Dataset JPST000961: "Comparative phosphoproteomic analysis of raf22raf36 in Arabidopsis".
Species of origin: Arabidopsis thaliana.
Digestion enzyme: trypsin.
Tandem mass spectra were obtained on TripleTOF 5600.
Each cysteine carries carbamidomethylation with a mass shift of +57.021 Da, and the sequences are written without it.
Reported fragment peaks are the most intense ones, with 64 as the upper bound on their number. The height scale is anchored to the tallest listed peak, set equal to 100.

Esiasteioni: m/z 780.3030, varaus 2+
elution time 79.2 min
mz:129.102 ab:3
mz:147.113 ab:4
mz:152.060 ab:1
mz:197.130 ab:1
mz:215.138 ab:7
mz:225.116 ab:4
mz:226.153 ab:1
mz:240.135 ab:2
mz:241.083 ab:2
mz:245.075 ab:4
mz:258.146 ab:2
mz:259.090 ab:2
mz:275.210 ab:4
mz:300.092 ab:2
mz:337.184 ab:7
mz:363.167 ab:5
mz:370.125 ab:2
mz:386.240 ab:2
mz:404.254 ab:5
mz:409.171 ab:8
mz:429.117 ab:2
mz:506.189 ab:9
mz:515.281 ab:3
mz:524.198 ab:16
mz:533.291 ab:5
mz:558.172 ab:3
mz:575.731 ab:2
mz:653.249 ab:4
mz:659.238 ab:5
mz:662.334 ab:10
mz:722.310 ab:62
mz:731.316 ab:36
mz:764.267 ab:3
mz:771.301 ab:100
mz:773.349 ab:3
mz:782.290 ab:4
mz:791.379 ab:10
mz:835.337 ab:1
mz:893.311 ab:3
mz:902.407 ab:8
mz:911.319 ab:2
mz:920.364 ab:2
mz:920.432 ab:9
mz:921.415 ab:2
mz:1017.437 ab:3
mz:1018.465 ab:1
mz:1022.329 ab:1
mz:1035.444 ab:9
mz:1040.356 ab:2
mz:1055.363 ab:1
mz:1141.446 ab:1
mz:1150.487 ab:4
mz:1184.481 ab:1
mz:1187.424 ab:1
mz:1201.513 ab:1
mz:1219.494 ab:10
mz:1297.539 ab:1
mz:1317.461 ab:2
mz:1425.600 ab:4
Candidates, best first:
* EIS(+79.97)DDEEEEEKK, confident, 99%
Modifications: phosphorylation on S3; Calculated monoisotopic mass: 1558.5924 Da; Precursor neutral mass: 1558.591 Da; Order not shown by the fragments: E1-I2
What each peak is: 129.102 [y1-H2O], 147.113 [y1], 215.138 [a2], 240.135 [int. EK-H2O], 245.075 [int. DE], 258.146 [int. EK], 275.210 [y2], 386.240 [y3-H2O], 404.254 [y3], 515.281 [y4-H2O], 533.291 [y4], 575.731 [y9++], 659.238 [y10++], 662.334 [y5], 731.316 [precursor-H3PO4++], 771.301 [precursor-H2O++], 791.379 [y6], 902.407 [y7-H2O], 920.432 [y7], 1017.437 [y8-H2O], 1035.444 [y8], 1150.487 [y9], 1187.424 [b10-H3PO4], 1219.494 [y10-H3PO4], 1317.461 [y10]